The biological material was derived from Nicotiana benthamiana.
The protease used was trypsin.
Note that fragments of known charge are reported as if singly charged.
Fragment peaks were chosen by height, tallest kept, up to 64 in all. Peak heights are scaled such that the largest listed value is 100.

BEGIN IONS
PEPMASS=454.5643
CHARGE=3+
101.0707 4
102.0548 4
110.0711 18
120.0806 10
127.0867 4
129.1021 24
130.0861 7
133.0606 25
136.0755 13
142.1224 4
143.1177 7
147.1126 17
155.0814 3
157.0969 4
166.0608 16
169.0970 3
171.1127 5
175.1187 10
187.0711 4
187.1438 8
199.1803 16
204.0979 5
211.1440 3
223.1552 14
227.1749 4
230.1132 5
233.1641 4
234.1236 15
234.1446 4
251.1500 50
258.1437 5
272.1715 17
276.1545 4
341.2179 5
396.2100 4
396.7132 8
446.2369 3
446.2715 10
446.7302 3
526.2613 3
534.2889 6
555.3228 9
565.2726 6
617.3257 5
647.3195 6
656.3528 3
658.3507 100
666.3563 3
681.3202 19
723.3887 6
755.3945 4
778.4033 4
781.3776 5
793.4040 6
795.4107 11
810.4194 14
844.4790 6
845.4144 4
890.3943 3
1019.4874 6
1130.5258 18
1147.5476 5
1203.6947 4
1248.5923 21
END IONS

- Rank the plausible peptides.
  LTQEDKEEIEK, 99%

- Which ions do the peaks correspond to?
  y1 147.1126; y2 276.1545; y5 647.3195; y8 1019.4874; y9 1147.5476; y10 1248.5923; y1-H2O 129.1021; y1-NH3 130.0861; y2-H2O 258.1437; y9-NH3 1130.5258; y9-H2O^2 565.2726; a2 187.1438; immonium Q 101.0707; immonium E 102.0548

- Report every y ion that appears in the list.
  y1, y2, y5, y8, y9 and y10.

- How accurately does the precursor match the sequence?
  m/z calculated: 454.5647. Resulting error: -0.8 ppm.